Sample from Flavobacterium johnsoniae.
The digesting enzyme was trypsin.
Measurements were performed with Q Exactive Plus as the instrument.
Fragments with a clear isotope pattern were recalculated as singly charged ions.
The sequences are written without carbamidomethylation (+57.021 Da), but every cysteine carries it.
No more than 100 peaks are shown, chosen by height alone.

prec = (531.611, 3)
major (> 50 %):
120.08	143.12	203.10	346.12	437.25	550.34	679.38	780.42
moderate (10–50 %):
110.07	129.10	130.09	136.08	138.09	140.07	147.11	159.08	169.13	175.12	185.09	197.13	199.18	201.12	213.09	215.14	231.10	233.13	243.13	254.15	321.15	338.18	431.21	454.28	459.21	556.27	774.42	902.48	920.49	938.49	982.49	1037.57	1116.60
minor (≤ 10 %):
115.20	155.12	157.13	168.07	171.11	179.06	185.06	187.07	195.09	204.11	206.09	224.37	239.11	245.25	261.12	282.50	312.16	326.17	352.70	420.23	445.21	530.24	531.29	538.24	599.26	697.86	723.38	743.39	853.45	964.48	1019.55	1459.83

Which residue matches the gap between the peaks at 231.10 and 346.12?
The gap equals 115.02 and corresponds to aspartate (D), which has a residue mass of 115.03.

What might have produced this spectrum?
TEDLPVGTTEIVYR [99%]

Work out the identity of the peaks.
136.08 is immonium Y; 159.08 is int GT; 169.13 is int PV-CO; 175.12 is y(1); 197.13 is int PV; 203.10 is a(2); 204.11 is a(2) isotope; 213.09 is b(2)-H2O; 215.14 is int EI-CO; 231.10 is b(2); 243.13 is int EI; 254.15 is int PVG; 321.15 is y(2)-NH3; 326.17 is int DLP; 338.18 is y(2); 346.12 is b(3); 420.23 is y(3)-NH3; 431.21 is a(4); 437.25 is y(3); 459.21 is b(4); 538.24 is b(5)-H2O; 550.34 is y(4); 556.27 is b(5); 679.38 is y(5); 780.42 is y(6); 920.49 is y(8)-H2O; 938.49 is y(8); 1019.55 is y(9)-H2O; 1037.57 is y(9); 1116.60 is y(10)-H2O

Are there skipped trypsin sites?
None.

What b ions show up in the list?
b2, b3, b4 and b5.

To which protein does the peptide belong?
Uncharacterized protein (SAMN05444388_11568, A0A1M5V0J2), residues 48 to 61 (not unique: other genes encoding it, 1).

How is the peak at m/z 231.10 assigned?
The annotation at m/z 231.10 is b(2), which stands for the first 2 residues (TE), charge 1+.